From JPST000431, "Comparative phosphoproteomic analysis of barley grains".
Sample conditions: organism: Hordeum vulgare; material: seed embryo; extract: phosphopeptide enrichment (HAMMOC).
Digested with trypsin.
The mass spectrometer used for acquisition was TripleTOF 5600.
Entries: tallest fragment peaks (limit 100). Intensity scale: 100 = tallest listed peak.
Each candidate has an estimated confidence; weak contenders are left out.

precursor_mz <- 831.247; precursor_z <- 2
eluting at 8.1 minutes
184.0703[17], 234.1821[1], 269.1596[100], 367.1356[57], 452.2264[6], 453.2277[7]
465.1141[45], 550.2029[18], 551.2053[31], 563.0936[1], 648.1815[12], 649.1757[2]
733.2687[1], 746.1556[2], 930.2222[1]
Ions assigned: none made
Shortlist:
- GC[+57.0215]S[+79.9663]M[+15.9949]VDDDSES[+79.9663]QR (prob. 0.30)
- GC[+57.0215]S[+79.9663]M[+15.9949]VDDDS[+79.9663]ESQR (prob. 0.20)
- GC[+57.0215]SM[+15.9949]VDDDS[+79.9663]ES[+79.9663]QR (prob. 0.05)
- something unlisted (prob. 0.45)
Positional isomers that this scan does not fully resolve.